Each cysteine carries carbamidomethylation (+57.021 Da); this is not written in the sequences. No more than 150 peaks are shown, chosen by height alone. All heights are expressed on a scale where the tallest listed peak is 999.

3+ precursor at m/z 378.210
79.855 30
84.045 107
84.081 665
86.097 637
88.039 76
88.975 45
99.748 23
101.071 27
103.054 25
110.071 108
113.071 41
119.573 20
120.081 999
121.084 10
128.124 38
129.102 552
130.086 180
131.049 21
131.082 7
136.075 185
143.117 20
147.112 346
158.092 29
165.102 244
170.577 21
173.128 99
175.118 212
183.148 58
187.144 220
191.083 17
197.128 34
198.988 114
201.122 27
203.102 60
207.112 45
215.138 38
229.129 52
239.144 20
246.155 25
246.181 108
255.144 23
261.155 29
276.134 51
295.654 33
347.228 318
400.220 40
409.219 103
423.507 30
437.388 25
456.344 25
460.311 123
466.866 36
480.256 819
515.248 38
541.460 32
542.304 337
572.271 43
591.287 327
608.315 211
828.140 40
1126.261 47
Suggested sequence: KVGN[Deamidated]DGTITVK
Estimated confidence: 95%
Formula: C48H85N13O18; Calculated monoisotopic mass: 1131.6136 Da; Share of listed intensity explained: 38%; Precursor neutral mass: 1131.608 Da; Residues whose order the peaks leave open: K1-N4
Fragment ions:
84.08 → imm(K-NH3)
86.10 → imm(L/I)
129.10 → y1-H2O
147.11 → y1
347.23 → y3
130.09 → y1-NH3
460.31 → y4
246.18 → y2
88.04 → imm(D)
572.27 → b6
400.22 → b4
515.25 → b5

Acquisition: The sample analysed here came from Schistosoma mansoni. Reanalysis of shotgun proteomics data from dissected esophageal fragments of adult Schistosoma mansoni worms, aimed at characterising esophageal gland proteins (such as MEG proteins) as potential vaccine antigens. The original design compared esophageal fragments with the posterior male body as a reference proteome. Recorded for this sample: material: esophageal fragment of adult worm; time: adult, 45 days after mouse infection. The digestion used trypsin. Analysis was carried out on Q Exactive HF.